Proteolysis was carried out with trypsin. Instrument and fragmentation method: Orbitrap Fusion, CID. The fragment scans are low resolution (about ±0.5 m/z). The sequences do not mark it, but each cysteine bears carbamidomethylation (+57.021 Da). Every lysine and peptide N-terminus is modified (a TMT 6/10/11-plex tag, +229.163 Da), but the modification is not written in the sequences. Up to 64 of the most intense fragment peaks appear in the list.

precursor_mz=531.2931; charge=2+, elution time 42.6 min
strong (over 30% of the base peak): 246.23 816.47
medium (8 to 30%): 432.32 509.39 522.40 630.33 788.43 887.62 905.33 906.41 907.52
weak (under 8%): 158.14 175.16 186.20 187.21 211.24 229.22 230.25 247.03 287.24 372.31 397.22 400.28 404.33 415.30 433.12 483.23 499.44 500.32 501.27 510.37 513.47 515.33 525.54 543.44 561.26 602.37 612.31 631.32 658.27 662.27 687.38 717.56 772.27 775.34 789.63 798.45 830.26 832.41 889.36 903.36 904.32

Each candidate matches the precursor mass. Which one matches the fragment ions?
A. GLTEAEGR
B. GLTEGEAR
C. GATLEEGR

B, that is, GLTEGEAR.

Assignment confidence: very strong
Fragment ions:
y1-NH3	158.14
y1	175.16
y2-NH3	229.22
y2	246.23
b2	400.28
y4	432.32
y4 isotope	433.12
b3	501.27
precursor-H2O 2+	522.40
a4	602.37
b4	630.33
b4 isotope	631.32
y6	662.27
b5	687.38
a6	788.43
b6	816.47
b7	887.62